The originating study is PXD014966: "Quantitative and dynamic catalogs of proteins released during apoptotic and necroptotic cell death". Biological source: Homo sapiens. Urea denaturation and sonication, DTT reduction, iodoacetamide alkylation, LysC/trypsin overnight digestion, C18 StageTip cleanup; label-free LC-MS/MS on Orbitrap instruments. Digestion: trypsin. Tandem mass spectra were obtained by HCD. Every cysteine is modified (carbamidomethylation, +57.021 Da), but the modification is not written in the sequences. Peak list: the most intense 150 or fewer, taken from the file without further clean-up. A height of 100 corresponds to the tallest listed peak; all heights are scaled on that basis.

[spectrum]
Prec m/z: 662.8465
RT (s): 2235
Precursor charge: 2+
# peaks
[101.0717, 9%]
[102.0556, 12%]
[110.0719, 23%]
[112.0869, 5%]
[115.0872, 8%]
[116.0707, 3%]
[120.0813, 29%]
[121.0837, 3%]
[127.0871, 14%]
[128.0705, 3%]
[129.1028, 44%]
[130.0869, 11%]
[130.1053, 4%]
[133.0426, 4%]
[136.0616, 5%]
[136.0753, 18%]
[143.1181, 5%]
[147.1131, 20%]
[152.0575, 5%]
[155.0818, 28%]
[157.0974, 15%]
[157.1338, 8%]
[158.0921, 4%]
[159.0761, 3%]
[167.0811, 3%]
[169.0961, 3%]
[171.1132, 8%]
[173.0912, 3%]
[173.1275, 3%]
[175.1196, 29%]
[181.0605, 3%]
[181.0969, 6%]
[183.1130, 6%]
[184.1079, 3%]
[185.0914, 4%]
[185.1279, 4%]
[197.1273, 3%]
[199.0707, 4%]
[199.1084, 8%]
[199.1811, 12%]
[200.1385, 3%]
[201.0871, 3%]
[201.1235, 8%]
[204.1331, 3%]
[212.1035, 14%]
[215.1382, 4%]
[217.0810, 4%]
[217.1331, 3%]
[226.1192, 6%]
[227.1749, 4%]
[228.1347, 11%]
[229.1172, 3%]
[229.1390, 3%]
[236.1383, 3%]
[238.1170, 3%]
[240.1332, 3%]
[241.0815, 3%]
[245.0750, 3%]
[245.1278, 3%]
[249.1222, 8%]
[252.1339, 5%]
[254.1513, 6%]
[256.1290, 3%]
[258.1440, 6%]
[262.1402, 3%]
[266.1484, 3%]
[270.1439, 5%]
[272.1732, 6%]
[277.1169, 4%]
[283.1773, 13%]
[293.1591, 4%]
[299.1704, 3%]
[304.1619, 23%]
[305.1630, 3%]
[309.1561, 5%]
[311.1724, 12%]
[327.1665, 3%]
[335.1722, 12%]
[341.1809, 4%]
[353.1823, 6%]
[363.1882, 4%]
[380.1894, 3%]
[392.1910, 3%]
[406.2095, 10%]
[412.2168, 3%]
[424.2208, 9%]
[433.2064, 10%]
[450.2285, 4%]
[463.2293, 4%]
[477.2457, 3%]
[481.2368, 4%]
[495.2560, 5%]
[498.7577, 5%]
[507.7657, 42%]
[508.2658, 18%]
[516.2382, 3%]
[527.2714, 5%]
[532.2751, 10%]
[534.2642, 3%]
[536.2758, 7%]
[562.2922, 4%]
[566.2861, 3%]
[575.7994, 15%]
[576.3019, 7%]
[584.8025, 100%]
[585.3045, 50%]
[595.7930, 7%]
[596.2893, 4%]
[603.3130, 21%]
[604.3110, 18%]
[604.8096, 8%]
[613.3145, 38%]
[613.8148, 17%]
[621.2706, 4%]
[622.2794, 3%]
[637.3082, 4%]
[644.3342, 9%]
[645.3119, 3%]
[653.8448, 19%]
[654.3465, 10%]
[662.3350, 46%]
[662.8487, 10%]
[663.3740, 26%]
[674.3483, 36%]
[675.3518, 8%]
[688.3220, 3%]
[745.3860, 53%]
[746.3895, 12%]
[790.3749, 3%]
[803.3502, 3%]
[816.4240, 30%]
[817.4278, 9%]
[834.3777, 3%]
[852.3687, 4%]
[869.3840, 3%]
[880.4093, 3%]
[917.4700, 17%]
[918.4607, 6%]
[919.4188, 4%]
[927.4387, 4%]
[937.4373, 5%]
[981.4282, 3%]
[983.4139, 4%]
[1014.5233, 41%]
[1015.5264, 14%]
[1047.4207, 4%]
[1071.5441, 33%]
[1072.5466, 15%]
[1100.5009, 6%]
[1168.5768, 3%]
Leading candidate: VGPGPTAAAAVEER
Posterior probability: 0.99
Error: +0.1 ppm; Share of listed intensity explained: 64%; Residues whose order the peaks leave open: none
Explained peaks: 175.1196 -> y1; 304.1619 -> y2; 433.2064 -> y3; 532.2751 -> y4; 603.3130 -> y5; 674.3483 -> y6; 745.3860 -> y7; 816.4240 -> y8; 917.4700 -> y9; 1014.5233 -> y10; 507.7657 -> y10²⁺; 1071.5441 -> y11; 536.2758 -> y11²⁺; 584.8025 -> y12²⁺; 613.3145 -> y13²⁺; 157.0974 -> b2; 254.1513 -> b3; 311.1724 -> b4; 158.0921 -> y1-NH3; 498.7577 -> y10-H2O²⁺; 527.2714 -> y11-H2O²⁺; 575.7994 -> y12-H2O²⁺; 236.1383 -> b3-H2O; 293.1591 -> b4-H2O; 129.1028 -> a2; 283.1773 -> a4; 653.8448 -> p-H2O²⁺; 662.8487 -> p²⁺; 127.0871 -> internal GP-CO; 143.1181 -> internal AV-CO; 155.0818 -> internal GP; 171.1132 -> internal AV; 173.0912 -> internal TA; 181.0969 -> internal PT-H2O; 199.1084 -> internal PT; 201.1235 -> internal VE-CO; 212.1035 -> internal GPG; 229.1172 -> internal VE; 238.1170 -> internal GPT-H2O; 252.1339 -> internal PGP; 256.1290 -> internal GPT; 270.1439 -> internal PTA; 309.1561 -> internal GPGP; 327.1665 -> internal GPTA; 341.1809 -> internal PTAA; 353.1823 -> internal PGPT; 412.2168 -> internal PTAAA; 424.2208 -> internal PGPTA; 495.2560 -> internal PGPTAA; 102.0556 -> immonium E; 112.0869 -> immonium R-NH3; 130.1053 -> a2 iso1; 305.1630 -> y2 iso1; 508.2658 -> y10²⁺ iso1; 576.3019 -> y12-H2O²⁺ iso1; 585.3045 -> y12²⁺ iso1; 613.8148 -> y13²⁺ iso1; 654.3465 -> p-H2O²⁺ iso1; 675.3518 -> y6 iso1; 746.3895 -> y7 iso1; 817.4278 -> y8 iso1; 1015.5264 -> y10 iso1; 1072.5466 -> y11 iso1